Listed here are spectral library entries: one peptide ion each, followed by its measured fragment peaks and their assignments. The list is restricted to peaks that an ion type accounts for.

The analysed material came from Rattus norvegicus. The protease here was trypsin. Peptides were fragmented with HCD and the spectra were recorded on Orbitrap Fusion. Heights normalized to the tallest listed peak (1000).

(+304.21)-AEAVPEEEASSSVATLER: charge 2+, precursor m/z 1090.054
158.092 [24] y1-NH3
175.119 [234] y1
199.108 [18] int PE-CO
227.103 [43] int PE
268.166 [16] int AVP
287.135 [24] y2-NH3
304.162 [28] y2
305.214 [119] cleaved tag
348.256 [137] a1
356.145 [58] int PEE
376.251 [374] b1
417.245 [46] y3
477.299 [76] a2
485.188 [104] int PEEE
505.294 [535] b2
518.293 [38] y4
548.336 [139] a3
556.225 [68] int PEEEA
576.331 [1000] b3
589.330 [45] y5
643.256 [27] int PEEEAS
647.404 [226] a4
675.399 [758] b4
688.399 [18] y6
775.430 [29] y7
862.464 [32] y8
863.466 [35] y8 isotope
901.495 [26] b6
949.494 [42] y9
1020.531 [90] y10
1021.534 [97] y10 isotope
1030.536 [20] b7
1081.551 [57] p-NH3(2+)
1131.566 [17] y11-H2O
1149.573 [47] y11
1278.616 [44] y12
1486.702 [23] y14-H2O
1504.711 [303] y14
1803.864 [18] y17
Match probability: 0.99

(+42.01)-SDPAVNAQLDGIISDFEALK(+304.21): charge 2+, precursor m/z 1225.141
169.097 [241] int PA
268.166 [100] int PAV
284.124 [215] int DPA
314.146 [130] int NAQ
324.119 [100] b3-H2O
342.130 [1000] b3
382.209 [129] int PAVN
395.156 [177] b4-H2O
413.167 [905] b4
451.320 [835] y1
453.246 [210] int PAVNA
494.222 [92] b5-H2O
512.235 [295] b5
564.404 [413] y2
635.441 [418] y3
697.315 [319] b7
764.483 [118] y4
911.551 [293] y5
1113.610 [337] y7
Match probability: 0.99

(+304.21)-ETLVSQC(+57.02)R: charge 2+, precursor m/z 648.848
158.092 [388] y1-NH3
175.119 [1000] y1
305.214 [181] cleaved tag
318.123 [909] y2-NH3
335.150 [221] y2
376.129 [118] int SQC(+57.02)
406.262 [163] a1
434.257 [591] b1
446.182 [199] y3-NH3
463.208 [173] y3
507.311 [79] a2
517.294 [95] b2-H2O
533.214 [311] y4-NH3
535.305 [603] b2
550.240 [455] y4
620.394 [201] a3
630.378 [118] b3-H2O
632.282 [106] y5-NH3
639.843 [174] p-H2O(2+)
719.462 [124] a4
747.457 [788] b4
762.393 [238] y6
816.478 [173] b5-H2O
834.489 [235] b5
863.440 [910] y7
944.536 [109] b6-H2O
962.547 [127] b6
Match probability: 0.99

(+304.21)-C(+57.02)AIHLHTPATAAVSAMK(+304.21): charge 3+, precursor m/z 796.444
221.104 [93] int HT-H2O
223.156 [100] int IH-CO
239.114 [188] int HT
251.150 [179] int IH
252.134 [63] int TPA-H2O
270.145 [134] int TPA
305.214 [284] cleaved tag
334.187 [71] int LHT-H2O
341.182 [102] int PATA
352.198 [74] int LHT
393.716 [996] b4(2+)
412.219 [174] int PATAA
450.258 [364] b5(2+)
451.320 [724] y1
465.245 [195] b1
508.287 [79] a2
518.787 [309] b6(2+)
536.282 [413] b2
560.306 [405] b7-H2O(2+)
569.312 [249] b7(2+)
582.360 [453] y2
621.371 [134] a3
649.366 [1000] b3
653.397 [319] y3
694.874 [148] b10-H2O(2+)
730.394 [134] b11-H2O(2+)
739.397 [65] b11(2+)
739.898 [114] b11(2+) isotope
740.430 [703] y4
758.430 [245] a4
765.912 [66] b12-H2O(2+)
774.917 [177] b12(2+)
786.425 [745] b4
790.776 [93] p-NH3(3+)
839.497 [200] y5
871.514 [112] a5
899.508 [469] b5
910.534 [138] y6
981.570 [81] y7
1036.568 [80] b6
1037.570 [85] b6 isotope
1082.617 [71] y8
1250.708 [227] y10
Match probability: 0.99

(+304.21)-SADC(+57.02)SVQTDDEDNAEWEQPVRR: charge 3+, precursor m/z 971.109
175.119 [806] y1
305.214 [204] cleaved tag
319.691 [204] y5-NH3(2+)
328.203 [281] y5(2+)
353.229 [133] int PVR
392.247 [253] b1
485.764 [281] y7(2+)
510.314 [415] y4-NH3
527.341 [147] y4
550.286 [337] y8(2+)
578.310 [568] b3
634.314 [163] y10-NH3(2+)
638.373 [293] y5-NH3
642.825 [1000] y10(2+)
655.398 [202] y5
700.338 [251] y11(2+)
738.340 [250] b4
764.859 [680] y12(2+)
767.417 [172] y6-NH3
807.362 [140] b5-H2O
822.373 [897] y13(2+)
825.373 [440] b5
924.441 [361] b6
953.492 [219] y7-NH3
1052.498 [218] b7
1167.504 [529] y19(2+)
1284.644 [223] y10
Match probability: 0.99

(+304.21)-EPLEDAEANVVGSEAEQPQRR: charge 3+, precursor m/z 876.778
175.119 [454] y1
201.087 [100] int AE
245.077 [62] int ED
305.214 [180] cleaved tag
316.114 [93] int EDA
334.185 [69] y5-NH3(2+)
340.187 [87] int PLE
342.698 [151] y5(2+)
406.262 [175] a1
434.257 [1000] b1
442.738 [139] y7(2+)
455.214 [196] int PLED
526.251 [75] int PLEDA
531.310 [63] b2
539.305 [225] y4-NH3
556.331 [88] y4
579.286 [82] y10(2+)
628.820 [59] y11(2+)
644.393 [162] b3
655.292 [87] int PLEDAE
667.363 [80] y5-NH3
684.390 [88] y5
735.378 [56] y13(2+)
770.894 [258] y14(2+)
773.436 [159] b4
867.444 [76] y7-NH3
870.934 [896] y16(2+)
884.469 [57] y7
888.462 [255] b5
928.447 [159] y17(2+)
959.499 [115] b6
992.969 [67] y18(2+)
1088.542 [85] b7
1098.037 [707] y20(2+)
1100.536 [61] y9
1140.539 [292] y10-NH3
1157.565 [110] y10
1159.579 [64] b8
1239.606 [152] y11-NH3
1256.633 [70] y11
1273.624 [69] b9
Match probability: 0.99